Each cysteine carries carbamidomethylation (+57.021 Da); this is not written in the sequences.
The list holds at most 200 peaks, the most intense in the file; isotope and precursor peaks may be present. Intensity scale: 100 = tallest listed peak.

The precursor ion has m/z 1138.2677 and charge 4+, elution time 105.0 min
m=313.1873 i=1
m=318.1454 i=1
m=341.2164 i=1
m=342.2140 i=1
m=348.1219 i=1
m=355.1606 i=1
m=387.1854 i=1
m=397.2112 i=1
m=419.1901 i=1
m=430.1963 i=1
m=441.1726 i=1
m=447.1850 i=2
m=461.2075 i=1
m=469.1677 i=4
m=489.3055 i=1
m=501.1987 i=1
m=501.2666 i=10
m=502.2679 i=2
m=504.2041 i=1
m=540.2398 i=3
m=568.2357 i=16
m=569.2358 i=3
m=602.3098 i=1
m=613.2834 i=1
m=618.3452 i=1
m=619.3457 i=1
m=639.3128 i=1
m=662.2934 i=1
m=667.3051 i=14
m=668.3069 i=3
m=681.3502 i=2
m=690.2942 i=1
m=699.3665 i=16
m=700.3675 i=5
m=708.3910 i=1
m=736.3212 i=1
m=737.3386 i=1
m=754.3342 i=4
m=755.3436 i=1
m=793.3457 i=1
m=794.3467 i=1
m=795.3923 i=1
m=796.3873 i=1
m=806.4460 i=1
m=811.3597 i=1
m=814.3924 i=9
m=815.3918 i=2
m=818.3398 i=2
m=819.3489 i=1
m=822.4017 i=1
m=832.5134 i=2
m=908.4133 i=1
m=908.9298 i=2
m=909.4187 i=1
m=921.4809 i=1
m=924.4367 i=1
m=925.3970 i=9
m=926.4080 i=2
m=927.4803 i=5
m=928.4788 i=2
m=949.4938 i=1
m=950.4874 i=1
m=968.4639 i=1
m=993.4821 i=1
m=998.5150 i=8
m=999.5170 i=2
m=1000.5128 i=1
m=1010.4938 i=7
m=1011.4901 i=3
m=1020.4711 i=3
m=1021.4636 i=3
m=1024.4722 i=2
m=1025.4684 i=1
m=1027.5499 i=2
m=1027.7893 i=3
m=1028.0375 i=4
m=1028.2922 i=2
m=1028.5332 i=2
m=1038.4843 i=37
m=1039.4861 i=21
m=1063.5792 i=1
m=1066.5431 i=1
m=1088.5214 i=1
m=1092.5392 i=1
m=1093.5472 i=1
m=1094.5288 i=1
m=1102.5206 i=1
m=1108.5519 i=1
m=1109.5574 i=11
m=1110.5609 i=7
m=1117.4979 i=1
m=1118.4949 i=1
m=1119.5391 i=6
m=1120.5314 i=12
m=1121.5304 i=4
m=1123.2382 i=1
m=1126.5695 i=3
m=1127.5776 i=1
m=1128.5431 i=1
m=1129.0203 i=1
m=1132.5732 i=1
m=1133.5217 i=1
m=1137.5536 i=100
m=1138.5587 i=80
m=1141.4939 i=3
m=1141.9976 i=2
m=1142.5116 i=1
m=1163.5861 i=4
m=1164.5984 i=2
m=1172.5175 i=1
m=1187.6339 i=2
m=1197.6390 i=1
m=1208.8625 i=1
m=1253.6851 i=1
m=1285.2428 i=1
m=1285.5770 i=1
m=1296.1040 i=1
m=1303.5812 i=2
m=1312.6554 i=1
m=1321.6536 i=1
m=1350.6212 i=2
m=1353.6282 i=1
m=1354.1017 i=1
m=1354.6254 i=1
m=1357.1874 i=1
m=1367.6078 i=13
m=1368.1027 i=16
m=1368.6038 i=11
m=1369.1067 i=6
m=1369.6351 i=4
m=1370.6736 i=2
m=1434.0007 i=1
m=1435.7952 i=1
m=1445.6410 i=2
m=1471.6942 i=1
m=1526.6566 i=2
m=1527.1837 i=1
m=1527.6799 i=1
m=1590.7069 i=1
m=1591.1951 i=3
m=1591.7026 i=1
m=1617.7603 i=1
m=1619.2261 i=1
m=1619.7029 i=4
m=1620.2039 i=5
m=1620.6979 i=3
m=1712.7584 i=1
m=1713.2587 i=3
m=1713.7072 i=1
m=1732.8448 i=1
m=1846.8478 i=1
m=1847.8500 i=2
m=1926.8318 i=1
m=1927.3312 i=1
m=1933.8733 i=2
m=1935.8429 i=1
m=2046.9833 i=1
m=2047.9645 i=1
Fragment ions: 313.1873 internal QAL; 318.1454 internal PGY; 348.1219 b(3); 355.1606 internal PQE; 387.1854 y(3)-NH3; 397.2112 internal ALDP; 447.1850 internal PGYE; 461.2075 b(4); 501.2666 y(4); 502.2679 y(4) isotope; 602.3098 y(5); 681.3502 y(6)-H2O; 699.3665 y(6); 700.3675 y(6) isotope; 793.3457 b(18)+++; 796.3873 y(7)-H2O; 814.3924 y(7); 815.3918 y(7) isotope; 822.4017 y(14)-H2O++; 908.4133 b(7); 909.4187 b(7) isotope; 927.4803 y(8); 928.4788 y(8) isotope; 998.5150 y(9); 999.5170 y(9) isotope; 1000.5128 y(9) 2nd isotope; 1020.4711 y(26)+++; 1108.5519 y(10)-H2O; 1109.5574 y(10)-NH3; 1110.5609 y(10)-NH3 isotope; 1126.5695 y(10); 1127.5776 y(10) isotope; 1133.5217 precursor-H2O++++; 1303.5812 b(20)++; 1312.6554 y(11); 1367.6078 b(21)++; 1368.1027 b(21)++ isotope; 1368.6038 b(21)++ 2nd isotope; 1369.1067 b(21)++ 3rd isotope; 1590.7069 b(25)++; 1591.1951 b(25)++ isotope; 1591.7026 b(25)++ 2nd isotope; 1619.2261 b(26)++; 1619.7029 b(12); 1620.6979 b(12) isotope
Peptide call: SEMIWNFHCWVESWMTRPDLQPGYEGWQALDPTPQEK at M+1 (prob. 85%)
Monoisotopic mass: 4548.0402 Da
Share of listed intensity explained: 27%
Protein match: Protein-glutamine gamma-glutamyltransferase 2 (TGM2, P21980)
Taxon: Homo sapiens
Observed mass: 4549.042 Da (M+1 peak)

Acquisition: Source species: Homo sapiens. Experimental condition: material: lung tissue; clinical group: lung adenocarcinoma tumor; method: nanoLC-MS/MS, Q Exactive Plus, data-dependent, label-free. Enzyme: trypsin. Fragmentation was done with HCD.